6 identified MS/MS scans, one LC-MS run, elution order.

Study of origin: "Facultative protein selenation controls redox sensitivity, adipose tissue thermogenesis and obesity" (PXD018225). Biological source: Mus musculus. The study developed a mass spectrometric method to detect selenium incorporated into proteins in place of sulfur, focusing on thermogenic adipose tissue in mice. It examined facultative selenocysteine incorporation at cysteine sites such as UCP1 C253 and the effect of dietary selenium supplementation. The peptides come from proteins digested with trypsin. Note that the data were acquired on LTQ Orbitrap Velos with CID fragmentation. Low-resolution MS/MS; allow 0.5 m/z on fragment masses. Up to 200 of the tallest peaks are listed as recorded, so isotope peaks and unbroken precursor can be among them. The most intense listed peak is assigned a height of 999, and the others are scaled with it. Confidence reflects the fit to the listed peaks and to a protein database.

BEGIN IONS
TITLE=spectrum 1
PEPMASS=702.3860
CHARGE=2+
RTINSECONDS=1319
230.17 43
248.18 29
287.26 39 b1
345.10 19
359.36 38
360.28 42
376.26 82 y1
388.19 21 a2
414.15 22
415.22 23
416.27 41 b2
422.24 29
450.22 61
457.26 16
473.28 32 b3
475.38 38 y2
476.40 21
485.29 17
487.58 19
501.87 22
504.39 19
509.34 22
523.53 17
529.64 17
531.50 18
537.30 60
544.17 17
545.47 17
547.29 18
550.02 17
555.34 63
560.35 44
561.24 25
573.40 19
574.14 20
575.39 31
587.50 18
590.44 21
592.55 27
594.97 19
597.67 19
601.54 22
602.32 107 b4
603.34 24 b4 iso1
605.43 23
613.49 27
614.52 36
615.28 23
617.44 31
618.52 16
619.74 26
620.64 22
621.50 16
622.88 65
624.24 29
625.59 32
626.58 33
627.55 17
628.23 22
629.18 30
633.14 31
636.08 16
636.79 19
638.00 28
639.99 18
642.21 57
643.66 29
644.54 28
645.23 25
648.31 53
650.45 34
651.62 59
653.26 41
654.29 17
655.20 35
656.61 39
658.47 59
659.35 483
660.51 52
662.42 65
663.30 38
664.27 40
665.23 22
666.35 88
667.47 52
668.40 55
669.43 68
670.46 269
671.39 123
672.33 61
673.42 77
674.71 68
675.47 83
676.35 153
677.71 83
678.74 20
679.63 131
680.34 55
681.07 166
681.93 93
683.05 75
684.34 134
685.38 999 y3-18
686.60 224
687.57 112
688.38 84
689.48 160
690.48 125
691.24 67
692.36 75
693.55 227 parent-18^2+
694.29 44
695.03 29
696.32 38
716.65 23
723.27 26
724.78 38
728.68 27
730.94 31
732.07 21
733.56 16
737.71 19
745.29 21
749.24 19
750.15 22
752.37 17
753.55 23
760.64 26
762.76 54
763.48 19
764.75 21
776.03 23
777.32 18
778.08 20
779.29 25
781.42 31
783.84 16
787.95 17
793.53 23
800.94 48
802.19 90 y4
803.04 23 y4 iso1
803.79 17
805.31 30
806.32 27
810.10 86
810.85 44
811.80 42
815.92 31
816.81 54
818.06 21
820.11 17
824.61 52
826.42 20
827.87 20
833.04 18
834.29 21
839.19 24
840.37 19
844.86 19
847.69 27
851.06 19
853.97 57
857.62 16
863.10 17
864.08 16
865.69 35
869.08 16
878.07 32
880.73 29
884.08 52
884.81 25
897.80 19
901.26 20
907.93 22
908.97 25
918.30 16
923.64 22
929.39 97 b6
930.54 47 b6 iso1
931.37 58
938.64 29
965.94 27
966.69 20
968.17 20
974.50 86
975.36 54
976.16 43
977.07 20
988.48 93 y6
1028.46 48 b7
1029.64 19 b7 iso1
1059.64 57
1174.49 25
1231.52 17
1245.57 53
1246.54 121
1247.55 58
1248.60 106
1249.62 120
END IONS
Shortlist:
* [+229.1629]-GEGEVC[+125.0477]VK[+229.1629] | probable
Chemical formula: C55[13C]8H104N12[15N]2O19S
Bond coverage: 6 of 7
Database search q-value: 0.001
Species: Mus musculus

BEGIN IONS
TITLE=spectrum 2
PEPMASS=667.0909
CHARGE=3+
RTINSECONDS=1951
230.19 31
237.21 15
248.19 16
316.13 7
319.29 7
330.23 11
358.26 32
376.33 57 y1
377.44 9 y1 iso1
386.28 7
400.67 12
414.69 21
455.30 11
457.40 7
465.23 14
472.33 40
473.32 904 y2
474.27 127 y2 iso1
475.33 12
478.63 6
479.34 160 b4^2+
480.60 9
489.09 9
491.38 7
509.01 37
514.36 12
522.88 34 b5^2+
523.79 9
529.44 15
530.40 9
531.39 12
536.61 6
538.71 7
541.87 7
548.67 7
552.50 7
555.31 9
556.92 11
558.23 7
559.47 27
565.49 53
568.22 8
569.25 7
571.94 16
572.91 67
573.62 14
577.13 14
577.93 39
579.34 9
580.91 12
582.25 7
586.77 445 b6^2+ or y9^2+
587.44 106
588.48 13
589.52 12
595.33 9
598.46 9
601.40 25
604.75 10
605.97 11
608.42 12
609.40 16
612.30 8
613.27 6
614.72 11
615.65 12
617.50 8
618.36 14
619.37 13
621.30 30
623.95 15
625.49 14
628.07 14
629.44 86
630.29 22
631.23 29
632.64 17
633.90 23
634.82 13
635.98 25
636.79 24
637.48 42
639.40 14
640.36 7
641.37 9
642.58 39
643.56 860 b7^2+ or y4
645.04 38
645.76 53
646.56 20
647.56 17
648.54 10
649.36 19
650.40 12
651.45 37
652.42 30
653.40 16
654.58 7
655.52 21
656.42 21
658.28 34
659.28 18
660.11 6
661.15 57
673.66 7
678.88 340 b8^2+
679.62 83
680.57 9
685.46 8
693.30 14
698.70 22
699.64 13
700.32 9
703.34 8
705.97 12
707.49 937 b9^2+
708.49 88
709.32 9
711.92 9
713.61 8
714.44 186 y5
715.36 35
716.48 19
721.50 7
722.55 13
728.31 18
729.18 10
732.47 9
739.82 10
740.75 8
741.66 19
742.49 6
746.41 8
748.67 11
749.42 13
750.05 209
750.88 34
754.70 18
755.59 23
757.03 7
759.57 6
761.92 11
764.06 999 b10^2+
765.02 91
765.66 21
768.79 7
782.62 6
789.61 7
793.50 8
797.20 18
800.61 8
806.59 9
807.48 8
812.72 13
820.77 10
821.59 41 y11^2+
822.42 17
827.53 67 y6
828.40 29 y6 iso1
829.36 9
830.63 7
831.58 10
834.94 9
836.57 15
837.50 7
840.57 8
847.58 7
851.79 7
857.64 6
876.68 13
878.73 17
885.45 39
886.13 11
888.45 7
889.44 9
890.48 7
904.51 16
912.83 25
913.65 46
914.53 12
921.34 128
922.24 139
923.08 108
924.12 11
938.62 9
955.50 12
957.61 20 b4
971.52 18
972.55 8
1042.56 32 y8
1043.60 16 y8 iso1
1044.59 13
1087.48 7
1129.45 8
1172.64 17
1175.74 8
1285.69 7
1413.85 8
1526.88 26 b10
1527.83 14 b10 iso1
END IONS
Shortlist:
* [+229.1629]-QK[+229.1629]LESQLAGIPK[+229.1629] | secure
Chemical formula: C82[13C]12H162N19[15N]3O24
Bond coverage: 9 of 11
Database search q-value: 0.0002
Species: Mus musculus

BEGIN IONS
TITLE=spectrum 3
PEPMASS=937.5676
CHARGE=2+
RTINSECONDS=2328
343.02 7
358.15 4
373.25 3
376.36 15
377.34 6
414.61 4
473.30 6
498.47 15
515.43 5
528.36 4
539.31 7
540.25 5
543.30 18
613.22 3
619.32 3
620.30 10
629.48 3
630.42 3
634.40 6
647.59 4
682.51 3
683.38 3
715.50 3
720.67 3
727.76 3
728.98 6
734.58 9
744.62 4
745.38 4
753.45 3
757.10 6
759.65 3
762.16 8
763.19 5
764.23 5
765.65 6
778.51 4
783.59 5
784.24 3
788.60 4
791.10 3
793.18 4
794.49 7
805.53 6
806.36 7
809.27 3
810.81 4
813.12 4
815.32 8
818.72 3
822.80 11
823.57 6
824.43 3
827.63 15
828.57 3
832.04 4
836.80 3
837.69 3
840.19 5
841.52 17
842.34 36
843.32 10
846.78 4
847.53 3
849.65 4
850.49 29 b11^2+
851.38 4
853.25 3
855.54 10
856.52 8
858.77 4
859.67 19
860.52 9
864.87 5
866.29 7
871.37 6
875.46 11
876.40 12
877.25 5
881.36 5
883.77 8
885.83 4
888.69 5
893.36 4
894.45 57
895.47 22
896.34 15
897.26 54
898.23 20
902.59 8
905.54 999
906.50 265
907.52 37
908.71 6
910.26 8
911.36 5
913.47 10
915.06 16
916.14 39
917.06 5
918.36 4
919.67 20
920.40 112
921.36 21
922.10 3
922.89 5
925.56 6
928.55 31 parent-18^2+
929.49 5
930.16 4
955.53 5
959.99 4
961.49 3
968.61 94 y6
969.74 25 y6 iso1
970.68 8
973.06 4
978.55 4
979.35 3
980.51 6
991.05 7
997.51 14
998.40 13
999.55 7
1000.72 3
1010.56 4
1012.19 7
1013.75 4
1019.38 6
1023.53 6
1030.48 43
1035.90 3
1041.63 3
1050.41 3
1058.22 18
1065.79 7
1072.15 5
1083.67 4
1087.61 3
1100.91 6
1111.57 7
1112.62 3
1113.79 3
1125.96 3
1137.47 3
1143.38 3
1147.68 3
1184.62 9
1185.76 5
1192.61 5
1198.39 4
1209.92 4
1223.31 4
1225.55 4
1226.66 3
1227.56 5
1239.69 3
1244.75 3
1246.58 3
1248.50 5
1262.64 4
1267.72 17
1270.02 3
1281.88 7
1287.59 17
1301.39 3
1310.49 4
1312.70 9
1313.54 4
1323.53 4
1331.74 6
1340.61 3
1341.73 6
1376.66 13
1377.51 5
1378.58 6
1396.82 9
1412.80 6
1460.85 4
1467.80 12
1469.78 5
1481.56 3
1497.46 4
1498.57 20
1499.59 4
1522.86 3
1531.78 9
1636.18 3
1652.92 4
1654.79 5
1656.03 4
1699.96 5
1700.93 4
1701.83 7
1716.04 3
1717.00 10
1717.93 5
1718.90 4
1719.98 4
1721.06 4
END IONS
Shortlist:
* [+229.1629]-IAEM[+15.9949]TDIK[+229.1629]PILR | probable
Chemical formula: C78[13C]8H150N18[15N]2O23S
Bond coverage: 2 of 11
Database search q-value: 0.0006
Species: Mus musculus

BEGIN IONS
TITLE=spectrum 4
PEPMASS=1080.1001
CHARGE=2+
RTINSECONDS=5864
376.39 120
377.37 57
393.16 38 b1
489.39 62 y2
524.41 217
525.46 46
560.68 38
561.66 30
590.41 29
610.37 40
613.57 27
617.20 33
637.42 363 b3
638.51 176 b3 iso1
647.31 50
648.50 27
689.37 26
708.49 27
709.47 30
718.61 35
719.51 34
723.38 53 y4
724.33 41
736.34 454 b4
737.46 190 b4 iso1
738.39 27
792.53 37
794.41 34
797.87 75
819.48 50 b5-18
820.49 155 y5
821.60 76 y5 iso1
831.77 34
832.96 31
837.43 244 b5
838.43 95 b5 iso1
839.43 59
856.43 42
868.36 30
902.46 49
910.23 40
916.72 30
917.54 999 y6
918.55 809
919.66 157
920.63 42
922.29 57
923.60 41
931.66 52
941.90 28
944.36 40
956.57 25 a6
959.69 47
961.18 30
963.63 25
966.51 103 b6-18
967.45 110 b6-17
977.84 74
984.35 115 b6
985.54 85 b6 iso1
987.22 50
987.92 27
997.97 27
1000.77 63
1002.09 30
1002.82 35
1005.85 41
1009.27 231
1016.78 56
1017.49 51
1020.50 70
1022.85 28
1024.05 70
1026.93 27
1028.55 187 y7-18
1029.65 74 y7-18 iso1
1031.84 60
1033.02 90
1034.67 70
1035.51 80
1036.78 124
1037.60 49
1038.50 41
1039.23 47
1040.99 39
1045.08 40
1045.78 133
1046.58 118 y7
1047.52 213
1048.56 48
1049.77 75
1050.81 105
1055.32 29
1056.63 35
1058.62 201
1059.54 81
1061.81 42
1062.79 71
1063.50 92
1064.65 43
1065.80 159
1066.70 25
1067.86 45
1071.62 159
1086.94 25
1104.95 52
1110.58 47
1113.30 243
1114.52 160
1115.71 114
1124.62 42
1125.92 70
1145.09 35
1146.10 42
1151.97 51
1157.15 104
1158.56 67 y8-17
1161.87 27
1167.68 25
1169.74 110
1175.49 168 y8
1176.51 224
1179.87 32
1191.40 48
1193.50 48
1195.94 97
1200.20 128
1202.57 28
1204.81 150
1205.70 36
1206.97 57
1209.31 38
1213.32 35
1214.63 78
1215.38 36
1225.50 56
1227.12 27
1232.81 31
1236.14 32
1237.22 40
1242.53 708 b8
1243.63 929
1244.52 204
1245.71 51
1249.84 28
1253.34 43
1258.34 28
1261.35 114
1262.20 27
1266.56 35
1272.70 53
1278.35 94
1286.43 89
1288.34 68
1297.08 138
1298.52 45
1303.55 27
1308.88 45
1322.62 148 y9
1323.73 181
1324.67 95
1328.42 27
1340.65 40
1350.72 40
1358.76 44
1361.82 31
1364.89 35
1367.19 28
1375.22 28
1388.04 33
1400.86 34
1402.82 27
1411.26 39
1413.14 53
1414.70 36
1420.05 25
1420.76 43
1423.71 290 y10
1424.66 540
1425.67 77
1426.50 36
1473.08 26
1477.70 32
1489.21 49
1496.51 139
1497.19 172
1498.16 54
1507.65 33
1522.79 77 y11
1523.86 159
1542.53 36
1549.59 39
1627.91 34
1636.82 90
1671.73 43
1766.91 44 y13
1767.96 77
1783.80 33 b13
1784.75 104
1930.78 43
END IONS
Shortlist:
* [+229.1629]-YMLVTFEEPPYAIK[+229.1629] | secure
Chemical formula: C98[13C]8H161N17[15N]2O26S
Bond coverage: 11 of 13
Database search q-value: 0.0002
Species: Mus musculus

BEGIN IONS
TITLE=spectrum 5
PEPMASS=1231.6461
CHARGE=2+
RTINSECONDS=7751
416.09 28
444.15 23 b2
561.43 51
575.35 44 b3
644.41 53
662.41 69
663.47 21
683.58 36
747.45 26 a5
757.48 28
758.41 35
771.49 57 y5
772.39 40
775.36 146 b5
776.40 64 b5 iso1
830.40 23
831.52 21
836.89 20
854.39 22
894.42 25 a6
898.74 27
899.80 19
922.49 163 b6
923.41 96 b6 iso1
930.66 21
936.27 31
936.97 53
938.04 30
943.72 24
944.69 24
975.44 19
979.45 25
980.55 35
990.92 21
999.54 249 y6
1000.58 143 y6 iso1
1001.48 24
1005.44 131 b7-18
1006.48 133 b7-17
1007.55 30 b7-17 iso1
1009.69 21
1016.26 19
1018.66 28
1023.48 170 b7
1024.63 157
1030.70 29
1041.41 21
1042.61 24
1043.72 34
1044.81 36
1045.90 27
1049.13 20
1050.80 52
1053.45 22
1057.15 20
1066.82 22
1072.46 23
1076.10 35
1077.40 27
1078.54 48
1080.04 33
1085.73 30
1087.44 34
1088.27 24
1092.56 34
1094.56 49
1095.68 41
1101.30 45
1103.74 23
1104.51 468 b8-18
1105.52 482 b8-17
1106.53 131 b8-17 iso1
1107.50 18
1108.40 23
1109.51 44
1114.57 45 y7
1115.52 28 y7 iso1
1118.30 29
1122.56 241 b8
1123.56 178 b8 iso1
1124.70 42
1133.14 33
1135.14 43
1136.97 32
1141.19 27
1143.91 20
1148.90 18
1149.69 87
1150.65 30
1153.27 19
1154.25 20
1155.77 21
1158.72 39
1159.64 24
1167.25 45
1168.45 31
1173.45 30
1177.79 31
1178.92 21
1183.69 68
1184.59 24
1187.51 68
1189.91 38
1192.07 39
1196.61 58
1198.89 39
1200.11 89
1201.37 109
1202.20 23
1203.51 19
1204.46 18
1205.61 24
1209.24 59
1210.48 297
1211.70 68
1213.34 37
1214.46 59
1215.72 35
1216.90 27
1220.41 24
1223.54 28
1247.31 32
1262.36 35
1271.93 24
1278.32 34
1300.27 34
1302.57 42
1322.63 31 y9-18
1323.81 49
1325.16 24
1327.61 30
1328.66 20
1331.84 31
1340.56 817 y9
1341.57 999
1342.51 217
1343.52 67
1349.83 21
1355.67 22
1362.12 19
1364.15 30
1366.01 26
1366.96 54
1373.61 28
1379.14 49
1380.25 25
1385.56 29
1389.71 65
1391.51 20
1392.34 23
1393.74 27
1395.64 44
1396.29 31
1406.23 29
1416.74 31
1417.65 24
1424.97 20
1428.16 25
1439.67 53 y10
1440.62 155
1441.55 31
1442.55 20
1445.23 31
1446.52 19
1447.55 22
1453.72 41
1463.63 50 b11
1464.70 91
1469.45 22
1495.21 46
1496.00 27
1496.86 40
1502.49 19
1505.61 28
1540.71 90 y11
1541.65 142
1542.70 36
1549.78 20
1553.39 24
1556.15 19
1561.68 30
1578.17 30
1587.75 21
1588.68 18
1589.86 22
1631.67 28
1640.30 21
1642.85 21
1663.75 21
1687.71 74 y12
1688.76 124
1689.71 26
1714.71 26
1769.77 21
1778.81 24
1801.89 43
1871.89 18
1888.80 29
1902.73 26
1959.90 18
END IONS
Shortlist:
* [+229.1629]-DVMSLFTVPEDC[+125.0477]PIGQK[+229.1629] | secure
Chemical formula: C104[13C]8H178N22[15N]2O33S2
Bond coverage: 9 of 16
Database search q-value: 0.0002
Species: Mus musculus

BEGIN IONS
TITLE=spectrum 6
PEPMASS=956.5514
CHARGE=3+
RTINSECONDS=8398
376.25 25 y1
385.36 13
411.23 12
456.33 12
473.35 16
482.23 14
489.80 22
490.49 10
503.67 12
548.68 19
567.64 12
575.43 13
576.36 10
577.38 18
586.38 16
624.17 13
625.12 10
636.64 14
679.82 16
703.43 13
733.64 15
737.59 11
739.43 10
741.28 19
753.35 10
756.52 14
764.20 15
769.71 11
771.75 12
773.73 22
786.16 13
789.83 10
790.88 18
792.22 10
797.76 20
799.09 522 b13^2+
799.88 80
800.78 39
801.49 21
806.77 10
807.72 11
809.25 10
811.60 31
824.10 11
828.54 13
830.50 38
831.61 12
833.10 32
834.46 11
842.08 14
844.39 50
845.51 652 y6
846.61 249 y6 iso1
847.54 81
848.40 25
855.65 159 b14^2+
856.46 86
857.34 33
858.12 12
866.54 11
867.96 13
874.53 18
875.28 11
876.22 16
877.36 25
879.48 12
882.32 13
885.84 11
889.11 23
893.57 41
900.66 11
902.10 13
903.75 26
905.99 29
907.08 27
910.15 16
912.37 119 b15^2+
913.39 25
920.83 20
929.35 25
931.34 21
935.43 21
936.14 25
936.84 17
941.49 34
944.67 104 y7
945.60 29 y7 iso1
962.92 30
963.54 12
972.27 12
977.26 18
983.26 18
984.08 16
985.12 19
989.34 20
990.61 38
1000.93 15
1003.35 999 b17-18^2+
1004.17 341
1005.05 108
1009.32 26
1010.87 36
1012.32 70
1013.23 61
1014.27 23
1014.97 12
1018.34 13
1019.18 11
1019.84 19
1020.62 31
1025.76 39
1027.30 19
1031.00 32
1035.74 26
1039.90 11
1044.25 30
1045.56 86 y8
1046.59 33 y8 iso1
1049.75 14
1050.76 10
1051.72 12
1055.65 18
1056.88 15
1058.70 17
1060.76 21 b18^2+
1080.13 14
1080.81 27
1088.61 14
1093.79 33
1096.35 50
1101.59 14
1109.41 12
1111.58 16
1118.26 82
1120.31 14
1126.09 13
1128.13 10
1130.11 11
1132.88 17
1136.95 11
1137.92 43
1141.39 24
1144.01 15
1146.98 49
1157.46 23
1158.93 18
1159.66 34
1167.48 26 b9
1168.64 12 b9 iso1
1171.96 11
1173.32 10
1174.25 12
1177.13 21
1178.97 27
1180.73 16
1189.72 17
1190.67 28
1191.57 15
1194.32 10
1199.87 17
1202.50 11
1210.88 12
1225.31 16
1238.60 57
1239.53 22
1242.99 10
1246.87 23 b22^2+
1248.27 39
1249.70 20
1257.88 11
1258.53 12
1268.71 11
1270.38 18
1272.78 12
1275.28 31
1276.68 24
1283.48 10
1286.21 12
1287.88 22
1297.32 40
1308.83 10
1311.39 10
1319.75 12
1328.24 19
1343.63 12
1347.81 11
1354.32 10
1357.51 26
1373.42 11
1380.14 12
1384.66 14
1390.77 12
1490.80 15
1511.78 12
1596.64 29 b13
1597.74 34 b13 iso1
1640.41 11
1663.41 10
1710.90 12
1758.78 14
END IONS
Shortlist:
* [+229.1629]-NLGPWGELATDNVILTVPTASLK[+229.1629] | probable
Chemical formula: C125[13C]8H217N29[15N]2O38
Bond coverage: 8 of 22
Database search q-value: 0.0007
Species: Mus musculus